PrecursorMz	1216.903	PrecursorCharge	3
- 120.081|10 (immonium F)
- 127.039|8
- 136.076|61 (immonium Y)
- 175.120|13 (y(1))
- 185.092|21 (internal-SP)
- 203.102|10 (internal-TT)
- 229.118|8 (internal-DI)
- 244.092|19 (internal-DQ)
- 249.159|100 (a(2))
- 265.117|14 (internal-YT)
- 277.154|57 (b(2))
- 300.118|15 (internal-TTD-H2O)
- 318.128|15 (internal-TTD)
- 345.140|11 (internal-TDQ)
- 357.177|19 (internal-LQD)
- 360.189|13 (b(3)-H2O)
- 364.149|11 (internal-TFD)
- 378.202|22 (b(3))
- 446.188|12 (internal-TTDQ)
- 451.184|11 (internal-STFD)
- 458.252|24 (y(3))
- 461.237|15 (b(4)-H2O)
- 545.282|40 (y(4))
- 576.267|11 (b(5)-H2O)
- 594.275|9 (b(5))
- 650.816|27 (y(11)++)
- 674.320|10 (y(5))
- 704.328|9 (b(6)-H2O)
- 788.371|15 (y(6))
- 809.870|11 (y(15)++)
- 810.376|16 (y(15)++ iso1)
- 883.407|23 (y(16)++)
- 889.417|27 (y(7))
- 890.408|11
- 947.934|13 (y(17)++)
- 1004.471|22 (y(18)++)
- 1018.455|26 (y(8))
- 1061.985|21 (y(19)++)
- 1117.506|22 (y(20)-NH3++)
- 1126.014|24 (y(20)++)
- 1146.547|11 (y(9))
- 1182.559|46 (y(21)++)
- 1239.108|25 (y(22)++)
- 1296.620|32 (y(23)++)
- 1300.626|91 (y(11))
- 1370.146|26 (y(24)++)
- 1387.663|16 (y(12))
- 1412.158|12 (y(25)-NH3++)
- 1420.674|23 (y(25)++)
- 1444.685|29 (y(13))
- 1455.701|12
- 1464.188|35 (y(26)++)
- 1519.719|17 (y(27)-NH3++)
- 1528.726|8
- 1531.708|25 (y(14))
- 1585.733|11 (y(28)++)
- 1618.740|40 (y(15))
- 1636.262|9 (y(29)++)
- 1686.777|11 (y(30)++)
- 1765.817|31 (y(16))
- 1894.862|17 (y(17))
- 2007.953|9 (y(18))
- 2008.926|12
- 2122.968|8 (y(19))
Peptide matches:
1. LYTTDQSTFDILQDLEFSSGSPGKETNESPWR 0.99
Modifications: none; Calculated monoisotopic mass: 3647.6904 Da; Share of listed intensity explained: 96%; Cleavages seen: 28 of 31; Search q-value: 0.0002

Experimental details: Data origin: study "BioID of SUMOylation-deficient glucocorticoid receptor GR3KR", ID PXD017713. The sample originates from Homo sapiens. Sample conditions: strain: Flp-In 293 T-REx; material: cells; genotype: BirA*-GR3KR SUMOylation-deficient glucocorticoid receptor (K277,293,703R), tetracycline-inducible; treatment: vehicle (ethanol); time: 6 h; extract: Strep-Tactin biotin pull-down. The sample was digested using trypsin. Run on LTQ Orbitrap Elite, fragmented with HCD.